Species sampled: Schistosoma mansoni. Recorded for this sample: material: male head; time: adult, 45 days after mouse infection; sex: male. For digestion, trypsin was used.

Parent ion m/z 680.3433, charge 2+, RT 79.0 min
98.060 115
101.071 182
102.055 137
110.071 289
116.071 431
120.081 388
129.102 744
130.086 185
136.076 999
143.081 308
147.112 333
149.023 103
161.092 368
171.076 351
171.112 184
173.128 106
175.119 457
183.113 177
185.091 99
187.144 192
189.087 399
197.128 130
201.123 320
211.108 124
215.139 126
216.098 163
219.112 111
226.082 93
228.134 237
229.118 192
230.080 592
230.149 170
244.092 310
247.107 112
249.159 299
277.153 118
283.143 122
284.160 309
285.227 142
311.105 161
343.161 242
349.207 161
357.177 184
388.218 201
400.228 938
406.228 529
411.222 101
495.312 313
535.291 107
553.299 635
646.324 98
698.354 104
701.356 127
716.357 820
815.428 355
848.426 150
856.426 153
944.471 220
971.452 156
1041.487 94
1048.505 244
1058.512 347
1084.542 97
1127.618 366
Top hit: STLNEVYFGTTK
Est. probability: 99%
Chemical formula: C61H94N14O21
Theoretical neutral mass: 1358.6718 Da
Mass error: +0.2 ppm
Explained intensity: 60%
Backbone bonds with an ion: 9 of 11
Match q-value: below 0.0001
From protein: F-actin-capping protein subunit beta (A0A5K4F8V1)
Taxon: Schistosoma mansoni
Measured neutral mass: 1358.672 Da
Peak assignments: 102.055 = imm E; 120.081 = imm F; 129.102 = y1-18; 130.086 = y1-17; 136.076 = imm Y; 147.112 = y1; 161.092 = a2; 171.076 = b2-18; 187.144 = internal TL-28; 189.087 = b2; 197.128 = internal TL-18; 201.123 = internal EV-28; 211.108 = internal EV-18; 215.139 = internal TL; 216.098 = internal NE-28; 226.082 = internal NE-18; 228.134 = internal LN; 229.118 = internal EV; 230.149 = y2-18; 244.092 = internal NE; 284.160 = b3-18; 343.161 = internal NEV; 349.207 = y3; 357.177 = internal LNE; 388.218 = y4-18; 406.228 = y4; 535.291 = y5-18; 553.299 = y5; 698.354 = y6-18; 716.357 = y6; 815.428 = y7; 944.471 = y8; 1041.487 = y9-17; 1058.512 = y9